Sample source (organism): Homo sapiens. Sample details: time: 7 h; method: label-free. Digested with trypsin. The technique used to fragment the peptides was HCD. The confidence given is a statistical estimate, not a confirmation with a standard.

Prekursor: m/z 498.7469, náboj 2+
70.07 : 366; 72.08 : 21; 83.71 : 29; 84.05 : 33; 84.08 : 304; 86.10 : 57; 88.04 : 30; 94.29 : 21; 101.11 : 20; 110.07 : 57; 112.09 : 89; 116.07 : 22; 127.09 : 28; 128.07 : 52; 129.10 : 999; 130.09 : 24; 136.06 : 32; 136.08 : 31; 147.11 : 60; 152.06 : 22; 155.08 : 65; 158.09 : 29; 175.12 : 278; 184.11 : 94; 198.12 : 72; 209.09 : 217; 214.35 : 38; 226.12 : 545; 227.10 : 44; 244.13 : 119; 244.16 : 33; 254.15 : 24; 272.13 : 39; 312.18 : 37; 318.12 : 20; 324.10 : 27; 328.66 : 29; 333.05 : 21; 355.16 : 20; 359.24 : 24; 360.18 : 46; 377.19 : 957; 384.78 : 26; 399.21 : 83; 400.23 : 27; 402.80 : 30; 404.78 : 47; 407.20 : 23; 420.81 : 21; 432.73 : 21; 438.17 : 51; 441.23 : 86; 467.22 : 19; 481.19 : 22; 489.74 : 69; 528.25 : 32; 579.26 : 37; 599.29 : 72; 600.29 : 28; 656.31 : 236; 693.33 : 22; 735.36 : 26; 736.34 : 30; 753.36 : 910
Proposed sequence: DKPGAESHR - 99%
Modifications: none
Calculated monoisotopic mass: 995.4785 Da
Error: +0.8 ppm
Matched intensity: 66%
Backbone bonds with an ion: 8 of 8
From protein: Nck-associated protein 1-like (NCKAP1L, P55160)
Location: 659-667
Order not shown by the fragments: none
Assigned peaks: 175.12 = y1 +R; 312.18 = y2 +H; 399.21 = y3 +S; 528.25 = y4 +E; 599.29 = y5 +A; 656.31 = y6 +G; 328.66 = y6^2; 753.36 = y7 +P; 377.19 = y7^2; 441.23 = y8^2 +K; 244.13 = b2 +DK; 158.09 = y1-17; 736.34 = y7-17; 226.12 = b2-18; 227.10 = b2-17; 88.04 = a1; 489.74 = p-18^2; 127.09 = internal-PG-28; 155.08 = internal-PG; 355.16 = internal-PGAE; 579.26 = internal-PGAESH; 70.07 = immonium P; 84.05 = immonium E-18; 84.08 = immonium K-17; 101.11 = immonium K; 110.07 = immonium H; 112.09 = immonium R-17